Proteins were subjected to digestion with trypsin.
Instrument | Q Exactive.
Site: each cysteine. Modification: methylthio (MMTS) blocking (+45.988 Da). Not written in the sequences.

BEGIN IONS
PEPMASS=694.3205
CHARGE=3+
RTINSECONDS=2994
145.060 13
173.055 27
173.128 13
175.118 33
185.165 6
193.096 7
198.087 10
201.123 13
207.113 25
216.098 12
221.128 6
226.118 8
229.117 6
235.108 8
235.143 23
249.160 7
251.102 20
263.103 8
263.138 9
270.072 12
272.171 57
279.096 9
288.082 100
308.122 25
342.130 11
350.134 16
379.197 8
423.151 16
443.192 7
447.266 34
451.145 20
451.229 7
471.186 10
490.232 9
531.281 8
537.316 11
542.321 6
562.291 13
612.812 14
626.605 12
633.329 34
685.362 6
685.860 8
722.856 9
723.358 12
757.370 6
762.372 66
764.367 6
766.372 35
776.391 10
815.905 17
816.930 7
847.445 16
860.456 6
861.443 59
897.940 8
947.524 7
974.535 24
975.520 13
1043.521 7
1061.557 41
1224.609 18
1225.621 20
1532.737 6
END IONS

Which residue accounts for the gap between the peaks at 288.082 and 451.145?
Observed 163.063, residue mass 163.063, matched to tyrosine (Y).

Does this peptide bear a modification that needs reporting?
No, nothing to report.

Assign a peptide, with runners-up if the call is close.
DGDYVSGYYSLVEADGSKR (99%)

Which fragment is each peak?
145.060 a2; 173.055 b2; 173.128 int(SL-CO); 175.118 y1; 201.123 int(SL); 229.117 int(VE); 235.143 int(YV-CO); 251.102 int(YS); 263.138 int(YV); 270.072 b3-H2O; 279.096 int(DY); 288.082 b3; 308.122 int(SGY); 423.151 a4; 447.266 y4; 451.145 b4; 471.186 int(SGYY); 531.281 y10 2+; 562.291 y5; 612.812 y11 2+; 633.329 y6; 722.856 y13 2+; 723.358 y13 2+ iso1; 757.370 y14-H2O 2+; 762.372 y7; 766.372 y14 2+; 815.905 y15 2+; 861.443 y8; 1061.557 y10; 1224.609 y11; 1225.621 y11 iso1

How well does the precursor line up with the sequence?
The theoretical m/z is 694.3201, which gives an error of +0.5 ppm.

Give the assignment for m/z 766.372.
m/z 766.372 is identified as y14 2+, representing the last 14 residues (SGYYSLVEADGSKR), charge 2+.